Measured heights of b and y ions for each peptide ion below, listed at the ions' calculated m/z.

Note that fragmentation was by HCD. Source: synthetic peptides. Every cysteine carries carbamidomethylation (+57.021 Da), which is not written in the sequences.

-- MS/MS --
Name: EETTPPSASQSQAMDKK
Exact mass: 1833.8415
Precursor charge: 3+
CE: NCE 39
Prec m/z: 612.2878
peak_mz	Relative intensity [%]	annotation
147.113	71	y1+
259.092	33	b2+
275.208	70	y2+
390.235	19	y3+
521.275	18	y4+
592.312	20	y5+
639.311	42	y12++
687.838	100	y13++
807.403	37	y7+
935.461	18	y8+
1022.494	29	y9+
1093.531	17	y10+
1180.563	25	y11+
1277.615	24	y12+

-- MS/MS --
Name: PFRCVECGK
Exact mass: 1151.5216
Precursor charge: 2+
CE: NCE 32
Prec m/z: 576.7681
peak_mz	Relative intensity [%]	annotation
147.113	34	y1+
204.134	67	y2+
245.128	6	b2+
281.134	1	b4++
330.668	5	b5++
364.165	86	y3+
395.189	14	b6++
401.230	14	b3+
454.707	6	y7++
475.205	28	b7++
493.208	18	y4+
503.715	7	b8++
528.242	20	y8++
561.260	10	b4+
592.276	5	y5+
660.329	23	b5+
752.307	13	y6+
789.371	100	b6+
908.408	15	y7+
949.402	21	b7+
1006.423	36	b8+
1055.476	16	y8+

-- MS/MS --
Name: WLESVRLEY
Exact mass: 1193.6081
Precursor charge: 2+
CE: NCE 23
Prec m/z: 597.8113
peak_mz	Relative intensity [%]	annotation
182.081	30	y1+
300.171	35	b2+
311.124	1	y2+
424.208	1	y3+
429.213	10	b3+
448.230	1	y7++
507.274	24	b8++
516.245	2	b4+
580.309	12	y4+
615.314	1	b5+
679.377	4	y5+
766.409	24	y6+
771.415	3	b6+
884.499	3	b7+
895.452	100	y7+
1008.536	16	y8+
1013.541	10	b8+

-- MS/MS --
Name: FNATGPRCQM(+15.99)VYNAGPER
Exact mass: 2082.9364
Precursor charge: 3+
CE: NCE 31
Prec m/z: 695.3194
peak_mz	Relative intensity [%]	annotation
175.119	19	y1+
262.119	100	b2+
333.156	26	b3+
401.214	8	y3+
434.203	7	b4+
452.708	2	b8++
458.236	37	y4+
491.225	1	b5+
516.738	7	b9++
529.273	37	y5+
588.278	1	b6+
590.255	12	b10++
639.790	3	b11++
643.316	65	y6+
744.379	4	b7+
797.367	32	y13++
806.379	76	y7+
813.861	2	b14++
825.877	69	y14++
876.401	78	y15++
904.409	6	b8+
905.448	26	y8+
911.920	88	y16++
968.941	27	y17++
1032.468	5	b9+
1052.483	5	y9+
1179.503	3	b10+
1278.572	3	b11+

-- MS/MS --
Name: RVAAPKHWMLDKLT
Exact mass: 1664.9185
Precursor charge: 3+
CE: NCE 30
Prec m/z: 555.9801
peak_mz	Relative intensity [%]	annotation
120.066	39	y1+
233.150	26	y2+
312.203	3	b6++
327.214	3	b3+
361.245	5	y3+
380.732	34	b7++
398.251	25	b4+
453.741	14	y7++
473.772	41	b8++
476.271	6	y4+
495.304	3	b5+
522.271	34	y8++
539.292	33	b9++
589.356	6	y5+
595.834	33	b10++
623.399	74	b6+
653.348	76	b11++
717.395	100	b12++
720.396	12	y6+
760.458	12	b7+
773.937	18	b13++
906.475	21	y7+
1043.534	5	y8+

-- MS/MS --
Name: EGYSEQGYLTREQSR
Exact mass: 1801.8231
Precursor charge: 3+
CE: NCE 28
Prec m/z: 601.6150
peak_mz	Relative intensity [%]	annotation
175.119	9	y1+
187.071	7	b2+
388.704	10	y6++
445.246	18	y7++
526.778	16	y8++
555.289	85	y9++
619.318	100	y10++
683.839	74	y11++
727.355	100	y12++
808.887	21	y13++
837.398	20	y14++

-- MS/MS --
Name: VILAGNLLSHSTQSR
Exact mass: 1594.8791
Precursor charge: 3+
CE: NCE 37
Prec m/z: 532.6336
peak_mz	Relative intensity [%]	annotation
175.119	13	y1+
213.160	53	b2+
262.151	6	y2+
326.244	5	b3+
358.178	9	y6++
390.210	6	y3+
397.281	1	b4+
401.694	8	y7++
458.236	8	y8++
491.257	14	y4+
514.778	7	y9++
571.799	7	y10++
578.289	42	y5+
600.310	19	y11++
635.829	21	y12++
692.371	21	y13++
715.348	45	y6+
802.380	100	y7+
915.464	55	y8+
1028.548	12	y9+
1142.591	2	y10+
1199.613	9	y11+
1270.650	4	y12+

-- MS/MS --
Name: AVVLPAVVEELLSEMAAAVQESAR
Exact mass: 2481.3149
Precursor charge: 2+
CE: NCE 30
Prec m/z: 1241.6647
peak_mz	Relative intensity [%]	annotation
171.113	26	b2+
175.119	12	y1+
270.181	100	b3+
333.188	16	y3+
383.265	13	b4+
462.231	11	y4+
551.355	11	b6+
590.289	36	y5+
650.424	26	b7+
689.358	31	y6+
749.492	18	b8+
760.395	40	y7+
831.432	48	y8+
902.469	30	y9+
1007.577	23	b10+
1033.510	40	y10+
1120.661	14	b11+
1249.584	88	y12+
1362.668	36	y13+
1475.752	20	y14+
1604.795	20	y15+
1733.837	23	y16+